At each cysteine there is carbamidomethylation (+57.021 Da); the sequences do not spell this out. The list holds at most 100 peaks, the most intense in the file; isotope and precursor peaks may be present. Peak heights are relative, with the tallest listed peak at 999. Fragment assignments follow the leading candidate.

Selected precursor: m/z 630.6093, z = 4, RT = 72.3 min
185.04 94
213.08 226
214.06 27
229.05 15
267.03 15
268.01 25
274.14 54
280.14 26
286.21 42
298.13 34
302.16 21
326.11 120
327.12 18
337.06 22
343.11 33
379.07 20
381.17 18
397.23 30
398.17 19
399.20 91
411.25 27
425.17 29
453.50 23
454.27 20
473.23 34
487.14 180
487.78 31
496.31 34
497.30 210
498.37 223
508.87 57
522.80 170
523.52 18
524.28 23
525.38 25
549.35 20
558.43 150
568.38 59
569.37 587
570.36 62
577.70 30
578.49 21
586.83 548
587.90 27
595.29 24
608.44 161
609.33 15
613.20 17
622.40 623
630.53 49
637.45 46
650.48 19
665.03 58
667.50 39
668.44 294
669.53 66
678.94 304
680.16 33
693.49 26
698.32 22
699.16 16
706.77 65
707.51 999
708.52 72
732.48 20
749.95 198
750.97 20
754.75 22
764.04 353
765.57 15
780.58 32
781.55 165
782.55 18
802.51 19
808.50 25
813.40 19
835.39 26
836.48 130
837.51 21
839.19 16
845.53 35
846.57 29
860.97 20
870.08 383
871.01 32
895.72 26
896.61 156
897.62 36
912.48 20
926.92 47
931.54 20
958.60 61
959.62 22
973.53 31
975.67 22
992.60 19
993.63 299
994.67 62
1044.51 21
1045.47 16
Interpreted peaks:
y1	185.04
y2	286.21
y3	399.20
y4	498.37
y5	569.37
y6	668.44
y7	781.55
y8	896.61
y9	993.63
y9²⁺	497.30
b3	411.25
b4	524.28
b5	637.45
b7	836.48
b8	973.53
b8²⁺	487.14
b9	1044.51
b9²⁺	522.80
b10²⁺	558.43
b11²⁺	586.83
b12²⁺	622.40
b13²⁺	678.94
b14²⁺	707.51
b15²⁺	764.04
b17²⁺	870.08
y5 iso1	570.36
y6 iso1	669.53
y7 iso1	782.55
b7 iso1	837.51
y8 iso1	897.62
y9 iso1	994.67
b9 iso1	1045.47
Candidate peptides:
1) R[Label:13C(6)15N(4)]DELLAQHAAGALGLPDLVAVLTR[Label:13C(6)15N(4)] (prob. 0.99)
Formula: C98[13C]12H187N25[15N]8O33 | Precursor mass error: -2.1 ppm | Explained intensity: 72% | Source protein: Epiplakin (EPPK1, P58107) | Protein's organism: Homo sapiens | Precursor neutral mass: 2518.408 Da

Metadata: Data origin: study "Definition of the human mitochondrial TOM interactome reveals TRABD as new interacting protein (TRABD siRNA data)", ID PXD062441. The biological material was derived from Homo sapiens. Conditions of this sample: strain: HEK293 Flp-In T-REx; material: whole cell lysate; medium: SILAC DMEM high glucose with 10% dialyzed FBS; time: 72 h after siRNA transfection; silac mix: TRABD siRNA versus non-targeting siRNA. Cleaved with trypsin. The spectra come from Orbitrap Ascend, and fragmentation was by HCD. Fragments were measured at unit resolution, so match them within 0.5 m/z.